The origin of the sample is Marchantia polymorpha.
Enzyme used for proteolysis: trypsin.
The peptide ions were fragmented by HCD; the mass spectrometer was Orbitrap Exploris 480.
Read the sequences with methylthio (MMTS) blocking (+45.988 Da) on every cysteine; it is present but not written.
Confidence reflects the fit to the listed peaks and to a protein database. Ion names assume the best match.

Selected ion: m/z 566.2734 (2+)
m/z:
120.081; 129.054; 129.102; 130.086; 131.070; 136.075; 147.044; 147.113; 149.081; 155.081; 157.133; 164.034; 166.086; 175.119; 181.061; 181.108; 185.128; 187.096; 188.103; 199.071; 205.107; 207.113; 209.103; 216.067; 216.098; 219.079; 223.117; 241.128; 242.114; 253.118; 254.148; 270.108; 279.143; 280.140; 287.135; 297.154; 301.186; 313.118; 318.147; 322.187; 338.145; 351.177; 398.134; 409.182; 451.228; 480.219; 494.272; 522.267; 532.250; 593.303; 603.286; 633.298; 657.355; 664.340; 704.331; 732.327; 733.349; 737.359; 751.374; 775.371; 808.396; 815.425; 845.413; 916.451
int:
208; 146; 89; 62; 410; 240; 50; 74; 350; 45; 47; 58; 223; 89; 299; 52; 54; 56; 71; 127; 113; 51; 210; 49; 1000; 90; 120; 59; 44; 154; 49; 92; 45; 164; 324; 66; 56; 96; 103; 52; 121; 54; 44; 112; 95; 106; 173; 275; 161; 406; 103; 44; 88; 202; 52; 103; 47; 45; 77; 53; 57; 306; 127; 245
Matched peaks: 120.081: F immonium, 166.086: y1, 188.103: a2, 199.071: b2-NH3, 216.098: b2, 253.118: y2, 270.108: b3-NH3, 280.140: internal AHA, 287.135: b3, 338.145: internal EAH, 351.177: internal AHAA, 409.182: internal EAHA, 451.228: internal LEAH, 532.250: y5, 603.286: y6, 732.327: y7, 737.359: b7, 808.396: b8, 845.413: y8, 916.451: y9
Call: SQALEAHAASF
Confidence: 0.99
Formula: C49H74N14O17 | Precursor error: -3.0 ppm | Bond coverage: 9 of 10 | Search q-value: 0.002 | Residues whose order the peaks leave open: S1-Q2